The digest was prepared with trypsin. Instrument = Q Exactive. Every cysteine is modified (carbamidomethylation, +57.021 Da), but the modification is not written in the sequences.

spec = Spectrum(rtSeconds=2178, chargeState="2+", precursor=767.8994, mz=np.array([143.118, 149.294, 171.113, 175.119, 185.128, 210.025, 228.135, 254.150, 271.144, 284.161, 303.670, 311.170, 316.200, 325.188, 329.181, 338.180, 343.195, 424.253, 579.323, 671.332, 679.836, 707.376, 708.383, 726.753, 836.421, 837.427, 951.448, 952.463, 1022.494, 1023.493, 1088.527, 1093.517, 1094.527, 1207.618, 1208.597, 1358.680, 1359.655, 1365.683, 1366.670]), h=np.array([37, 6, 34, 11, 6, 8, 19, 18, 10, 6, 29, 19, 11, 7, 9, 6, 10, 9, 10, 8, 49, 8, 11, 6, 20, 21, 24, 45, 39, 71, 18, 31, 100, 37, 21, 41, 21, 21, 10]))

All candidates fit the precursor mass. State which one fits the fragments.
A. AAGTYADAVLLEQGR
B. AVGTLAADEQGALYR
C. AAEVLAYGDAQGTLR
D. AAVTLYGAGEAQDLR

Best fit: B
How many b and y ions match? 1 for A, 11 for B, 1 for C and 2 for D.

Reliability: near certain
Assigned peaks:
143.118,a2
171.113,b2
175.119,y1
228.135,b3
311.170,b4-H2O
329.181,b4
338.180,y2
343.195,int. GTLA
424.253,b5-H2O
579.323,y5
707.376,y6
836.421,y7
837.427,y7+i
951.448,y8
1022.494,y9
1093.517,y10